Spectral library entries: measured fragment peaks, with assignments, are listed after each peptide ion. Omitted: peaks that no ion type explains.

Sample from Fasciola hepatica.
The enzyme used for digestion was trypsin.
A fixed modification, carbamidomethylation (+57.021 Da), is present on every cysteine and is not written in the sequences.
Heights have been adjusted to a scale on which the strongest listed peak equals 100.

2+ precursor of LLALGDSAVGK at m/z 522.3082
peak 1043.606 / 27 (parent)
peak 930.527 / 1 (y10)
peak 817.440 / 100 (y9)
peak 746.397 / 27 (y8)
peak 633.315 / 44 (y7)
peak 576.306 / 2 (y6)
peak 461.267 / 4 (y5)
peak 411.292 / 3 (b4)
peak 383.299 / 4 (a4)
peak 303.201 / 2 (y3)
peak 298.211 / 20 (b3)
peak 227.174 / 22 (b2)
peak 204.134 / 3 (y2)
peak 199.179 / 14 (a2)
peak 185.128 / 1 (LA internal)
Confidence: 99%

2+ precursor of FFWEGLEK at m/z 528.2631
peak 908.454 / 4 (y7)
peak 761.381 / 100 (y6)
peak 744.353 / 3 (y6-NH3)
peak 743.377 / 3 (y6-H2O)
peak 575.300 / 13 (y5)
peak 454.733 / 3 (y7²⁺)
peak 446.261 / 9 (y4)
peak 389.246 / 3 (y3)
peak 381.195 / 2 (y6²⁺)
peak 373.152 / 4 (WEG internal)
peak 295.146 / 18 (b2)
peak 267.149 / 46 (a2)
peak 120.081 / 25 (imm F)
Confidence: 99%

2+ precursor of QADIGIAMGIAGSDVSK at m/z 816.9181
peak 1433.749 / 25 (y15)
peak 1318.725 / 34 (y14)
peak 1205.622 / 30 (y13)
peak 1148.586 / 33 (y12)
peak 1035.511 / 100 (y11)
peak 964.491 / 82 (y10)
peak 857.427 / 17 (b9)
peak 833.452 / 42 (y9)
peak 776.418 / 31 (y8)
peak 669.365 / 25 (b7)
peak 663.337 / 47 (y7)
peak 598.326 / 43 (b6)
peak 592.296 / 38 (y6)
peak 581.284 / 36 (b6-NH3)
peak 535.277 / 33 (y5)
peak 468.205 / 33 (b5-NH3)
peak 467.224 / 22 (b5-H2O)
peak 428.214 / 27 (b4)
peak 411.183 / 49 (b4-NH3)
peak 400.225 / 22 (a4)
peak 315.132 / 58 (b3)
peak 297.124 / 19 (b3-H2O)
peak 200.103 / 16 (b2)
Confidence: 99%